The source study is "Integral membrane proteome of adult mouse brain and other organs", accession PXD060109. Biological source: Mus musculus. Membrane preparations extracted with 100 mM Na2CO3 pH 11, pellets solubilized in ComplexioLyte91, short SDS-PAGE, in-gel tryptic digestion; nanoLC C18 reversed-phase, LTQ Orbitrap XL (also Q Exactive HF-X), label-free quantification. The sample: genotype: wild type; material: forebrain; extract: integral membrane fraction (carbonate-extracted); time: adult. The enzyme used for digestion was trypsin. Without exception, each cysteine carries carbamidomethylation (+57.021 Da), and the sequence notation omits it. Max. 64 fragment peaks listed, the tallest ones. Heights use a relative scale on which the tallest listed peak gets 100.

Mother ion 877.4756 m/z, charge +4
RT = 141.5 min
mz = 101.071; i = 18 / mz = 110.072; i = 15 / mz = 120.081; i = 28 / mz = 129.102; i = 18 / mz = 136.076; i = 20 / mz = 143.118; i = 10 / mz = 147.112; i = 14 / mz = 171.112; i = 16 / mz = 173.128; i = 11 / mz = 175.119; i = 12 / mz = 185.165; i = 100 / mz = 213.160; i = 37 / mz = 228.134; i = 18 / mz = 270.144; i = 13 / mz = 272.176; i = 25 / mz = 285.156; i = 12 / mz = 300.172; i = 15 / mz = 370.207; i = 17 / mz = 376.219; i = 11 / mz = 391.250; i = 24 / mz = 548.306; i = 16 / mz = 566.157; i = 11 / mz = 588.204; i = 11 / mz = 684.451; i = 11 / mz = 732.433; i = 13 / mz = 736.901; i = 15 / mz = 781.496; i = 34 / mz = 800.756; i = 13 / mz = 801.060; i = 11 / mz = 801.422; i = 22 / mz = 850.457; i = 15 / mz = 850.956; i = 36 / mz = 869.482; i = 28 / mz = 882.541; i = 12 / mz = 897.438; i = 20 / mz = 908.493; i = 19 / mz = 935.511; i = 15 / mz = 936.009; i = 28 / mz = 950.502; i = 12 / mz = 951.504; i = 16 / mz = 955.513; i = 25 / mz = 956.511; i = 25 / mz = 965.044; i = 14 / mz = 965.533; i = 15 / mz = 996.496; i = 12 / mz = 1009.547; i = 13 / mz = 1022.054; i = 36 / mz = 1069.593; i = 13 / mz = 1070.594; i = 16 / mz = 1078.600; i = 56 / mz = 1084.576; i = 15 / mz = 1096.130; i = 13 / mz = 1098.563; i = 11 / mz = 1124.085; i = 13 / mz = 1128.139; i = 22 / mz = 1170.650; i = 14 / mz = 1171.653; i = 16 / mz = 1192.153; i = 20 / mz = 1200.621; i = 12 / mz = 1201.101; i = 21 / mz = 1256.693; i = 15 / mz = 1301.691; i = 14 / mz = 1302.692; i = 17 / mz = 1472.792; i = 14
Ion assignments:
175.119 → y1
684.451 → y6
781.496 → y7
391.250 → y7^2
882.541 → y8
908.493 → y15^2
965.044 → y16^2
1022.054 → y17^2
1078.600 → y18^2
1128.139 → y19^2
1192.153 → y20^2
171.112 → b2
370.207 → b4
897.438 → b10
996.496 → b11
956.511 → y16-NH3^2
1069.593 → y18-H2O^2
143.118 → a2
101.071 → imm(Q)
120.081 → imm(F)
First choice: VAAQVDGGAQVQQVLNIECLRDFLTPPLLSVR, 0.90
Modifications: only the fixed ones
Calculated mass: 3505.8715 Da
Intensity explained: 34%
Cleavages seen: 14 of 31
Protein match: AP-2 complex subunit alpha-1 (Ap2a1, P17426)